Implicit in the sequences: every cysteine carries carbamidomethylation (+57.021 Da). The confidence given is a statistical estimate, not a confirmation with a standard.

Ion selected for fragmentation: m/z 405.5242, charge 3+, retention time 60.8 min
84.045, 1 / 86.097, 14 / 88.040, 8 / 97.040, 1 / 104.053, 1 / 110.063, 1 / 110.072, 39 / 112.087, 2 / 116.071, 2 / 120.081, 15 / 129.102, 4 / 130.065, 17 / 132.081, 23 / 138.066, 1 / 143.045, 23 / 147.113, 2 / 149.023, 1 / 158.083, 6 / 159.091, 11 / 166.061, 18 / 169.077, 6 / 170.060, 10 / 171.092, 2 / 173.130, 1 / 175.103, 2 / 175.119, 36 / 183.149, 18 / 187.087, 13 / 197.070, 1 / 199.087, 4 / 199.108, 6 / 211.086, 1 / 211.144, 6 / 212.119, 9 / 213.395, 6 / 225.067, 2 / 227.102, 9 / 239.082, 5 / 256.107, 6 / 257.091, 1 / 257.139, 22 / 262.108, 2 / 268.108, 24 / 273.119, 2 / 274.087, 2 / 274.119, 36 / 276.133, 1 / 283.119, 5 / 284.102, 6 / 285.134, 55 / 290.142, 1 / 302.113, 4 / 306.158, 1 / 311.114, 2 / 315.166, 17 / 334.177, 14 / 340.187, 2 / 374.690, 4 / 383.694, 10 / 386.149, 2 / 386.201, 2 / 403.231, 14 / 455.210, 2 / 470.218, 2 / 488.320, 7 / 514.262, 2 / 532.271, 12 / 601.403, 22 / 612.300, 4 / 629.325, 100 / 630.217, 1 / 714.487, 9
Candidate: DWFHPEIDR
Reliability: 99%
Modifications: none; Chemical formula: C56H75N15O16; Precursor mass error: -0.7 ppm; Matched intensity: 60%; Backbone bonds with an ion: 7 of 8; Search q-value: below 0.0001; Observed mass: 1213.551 Da; Order not fixed by the main ion series: D1-W2
Peak labels:
84.045: imm E-H2O
86.097: imm L/I
88.040: a1
110.072: imm H
112.087: imm R-NH3
120.081: imm F
159.091: imm W
175.119: y1
199.108: internal-PE-CO
227.102: internal-PE
257.139: internal-FH-CO
273.119: y2-NH3
274.119: a2
284.102: b2-H2O
285.134: internal-FH
290.142: y2
302.113: b2
306.158: y5-H2O^2
315.166: y5^2
340.187: internal-PEI
374.690: y6-H2O^2
383.694: y6^2
386.201: y3-NH3
403.231: y3
455.210: internal-PEID
514.262: y4-H2O
532.271: y4
612.300: y5-NH3
629.325: y5

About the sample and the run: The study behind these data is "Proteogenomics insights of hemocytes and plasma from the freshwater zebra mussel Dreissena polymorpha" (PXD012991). Species of origin: Dreissena polymorpha. Proteins run briefly into SDS-PAGE, excised as a single band, trypsin digested; peptides analysed by LC-MS/MS on a Q Exactive HF. Proteolytic enzyme: trypsin.